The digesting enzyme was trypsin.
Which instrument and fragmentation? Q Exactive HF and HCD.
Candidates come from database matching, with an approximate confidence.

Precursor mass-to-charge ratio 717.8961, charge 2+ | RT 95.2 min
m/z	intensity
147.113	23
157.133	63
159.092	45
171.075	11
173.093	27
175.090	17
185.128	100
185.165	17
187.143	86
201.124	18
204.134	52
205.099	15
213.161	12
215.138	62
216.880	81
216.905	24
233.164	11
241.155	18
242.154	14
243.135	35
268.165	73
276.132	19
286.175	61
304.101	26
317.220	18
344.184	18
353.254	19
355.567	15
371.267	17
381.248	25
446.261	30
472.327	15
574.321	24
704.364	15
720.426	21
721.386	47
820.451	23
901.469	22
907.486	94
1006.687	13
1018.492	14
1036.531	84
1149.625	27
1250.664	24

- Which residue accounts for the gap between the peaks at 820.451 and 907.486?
  Delta = 87.035; match: serine (S) (residue mass 87.032).

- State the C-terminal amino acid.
  Lysine (K).

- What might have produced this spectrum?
  LATLESVFQELGK
Posterior probability: 99%

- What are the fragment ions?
  147.113: y1
204.134: y2
317.220: y3
446.261: y4
574.321: y5
721.386: y6
820.451: y7
907.486: y8
1036.531: y9
1149.625: y10
1250.664: y11
185.128: b2
286.175: b3
704.364: y6-NH3
268.165: b3-H2O
381.248: b4-H2O
157.133: a2
173.093: int(AT)
187.143: int(TL-CO)
215.138: int(TL)
243.135: int(LE)
276.132: int(FQ)
344.184: int(TLE)

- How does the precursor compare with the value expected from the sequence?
  From the calculated m/z, 717.8956, an error of +0.7 ppm follows.

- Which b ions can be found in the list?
  b2 and b3.

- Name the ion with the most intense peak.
  m/z 185.128: b2, the first 2 residues (LA), charge 1+.